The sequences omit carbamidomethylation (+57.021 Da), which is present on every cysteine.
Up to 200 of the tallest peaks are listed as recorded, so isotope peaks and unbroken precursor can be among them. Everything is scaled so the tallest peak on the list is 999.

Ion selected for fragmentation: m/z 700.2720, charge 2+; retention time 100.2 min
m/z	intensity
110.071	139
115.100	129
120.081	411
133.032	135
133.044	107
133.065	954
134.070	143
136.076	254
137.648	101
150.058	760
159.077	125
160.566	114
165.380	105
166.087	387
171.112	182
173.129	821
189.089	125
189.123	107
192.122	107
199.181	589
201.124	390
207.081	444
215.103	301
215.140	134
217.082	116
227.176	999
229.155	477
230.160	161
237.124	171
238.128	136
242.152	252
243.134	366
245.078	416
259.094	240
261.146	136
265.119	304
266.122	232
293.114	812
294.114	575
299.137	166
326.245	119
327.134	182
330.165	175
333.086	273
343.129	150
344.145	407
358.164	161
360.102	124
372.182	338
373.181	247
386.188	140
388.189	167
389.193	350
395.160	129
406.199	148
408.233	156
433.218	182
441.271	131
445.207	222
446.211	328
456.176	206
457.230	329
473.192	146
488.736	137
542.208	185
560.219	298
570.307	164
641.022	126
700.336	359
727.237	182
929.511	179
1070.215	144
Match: SLEDDICGDTSGM
P(correct): 99%
PTMs: only the fixed ones | Chemical formula: C53H86N14O26S2 | Theoretical neutral mass: 1398.5279 Da | Matched intensity: 18% | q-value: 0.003 | From protein: Annexin A4 isoform X1 (anxa4, A0AC58GJ28) | Residues: 137-149 | Taxon: Danio rerio | Termini: one end was not made by the enzyme | Order not shown by the fragments: S1-L2, C7-D9, T10-S11
Annotated peaks:
- imm C(cam), 133.044
- y1, 150.058
- a2, 173.129
- b2, 201.124
- y2, 207.081
- b3, 330.165
- y4, 395.160
- b5-H2O, 542.208
- b5, 560.219
- y7, 727.237

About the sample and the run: In terms of species, the sample is from Danio rerio. Recorded for this sample: material: gut; genotype: wild type. Proteolytic enzyme: trypsin. Fragmentation by HCD; spectra measured on Orbitrap Exploris 480.